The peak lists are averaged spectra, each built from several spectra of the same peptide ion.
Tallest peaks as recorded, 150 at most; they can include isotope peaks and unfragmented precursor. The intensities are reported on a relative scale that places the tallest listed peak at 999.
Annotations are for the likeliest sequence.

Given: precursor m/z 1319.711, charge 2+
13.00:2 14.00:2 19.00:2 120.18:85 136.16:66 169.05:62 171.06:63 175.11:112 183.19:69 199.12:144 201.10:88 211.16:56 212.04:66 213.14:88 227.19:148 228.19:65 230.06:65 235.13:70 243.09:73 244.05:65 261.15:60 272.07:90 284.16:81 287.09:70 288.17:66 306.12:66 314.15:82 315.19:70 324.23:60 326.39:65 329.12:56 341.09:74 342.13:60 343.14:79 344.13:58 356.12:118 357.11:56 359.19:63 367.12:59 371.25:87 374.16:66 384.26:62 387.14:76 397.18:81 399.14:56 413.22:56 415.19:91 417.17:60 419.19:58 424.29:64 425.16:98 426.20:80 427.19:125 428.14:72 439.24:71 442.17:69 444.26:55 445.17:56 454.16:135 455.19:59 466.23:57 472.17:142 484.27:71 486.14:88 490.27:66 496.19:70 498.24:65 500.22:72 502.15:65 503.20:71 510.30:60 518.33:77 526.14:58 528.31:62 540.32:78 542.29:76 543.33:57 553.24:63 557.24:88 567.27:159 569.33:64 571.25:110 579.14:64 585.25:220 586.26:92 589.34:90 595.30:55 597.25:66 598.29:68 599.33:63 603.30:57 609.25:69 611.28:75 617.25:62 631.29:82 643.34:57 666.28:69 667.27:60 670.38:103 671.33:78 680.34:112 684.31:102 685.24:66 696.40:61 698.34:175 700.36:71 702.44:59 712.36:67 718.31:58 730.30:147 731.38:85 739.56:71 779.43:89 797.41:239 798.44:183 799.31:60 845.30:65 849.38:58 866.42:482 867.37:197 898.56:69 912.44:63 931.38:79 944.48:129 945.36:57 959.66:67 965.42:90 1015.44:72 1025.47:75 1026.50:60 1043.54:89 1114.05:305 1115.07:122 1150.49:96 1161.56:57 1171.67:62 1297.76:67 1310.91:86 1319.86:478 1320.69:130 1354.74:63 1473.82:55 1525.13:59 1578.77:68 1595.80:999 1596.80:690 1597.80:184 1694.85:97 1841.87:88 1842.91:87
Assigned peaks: 120.18 (imm(F)), 175.11 (y1), 199.12 (a2), 227.19 (b2), 288.17 (y2), 356.12 (b3), 399.14 (a4), 425.16 (y3), 427.19 (b4), 500.22 (a5), 510.30 (b5-H2O), 528.31 (b5), 557.24 (a6), 567.27 (b6-H2O), 585.25 (b6), 586.26 (b6 isotope), 611.28 (y4), 670.38 (a7), 680.34 (b7-H2O), 698.34 (b7), 712.36 (y5), 779.43 (b8-H2O), 797.41 (b8), 849.38 (y7-NH3), 866.42 (y7), 867.37 (y7 isotope), 944.48 (b9), 945.36 (b9 isotope), 965.42 (y8), 1025.47 (b10-H2O), 1026.50 (b10-H2O isotope), 1043.54 (b10), 1150.49 (y10), 1297.76 (y11), 1310.91 (precursor-H2O++), 1354.74 (y12), 1578.77 (y15-NH3), 1595.80 (y15), 1596.80 (y15 isotope), 1694.85 (y16), 1841.87 (y17), 1842.91 (y17 isotope)
Leading candidate: LLEATGIVFVPGSGFGQVPGTWHIR
Assignment confidence: very high
Could also be: none
Modifications: none | Theoretical neutral mass: 2637.4067 Da | Backbone bonds with an ion: 19 of 24

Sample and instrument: The sample material stems from Zea mays. The method of fragmentation was HCD. Low-resolution MS/MS; allow 0.5 m/z on fragment masses.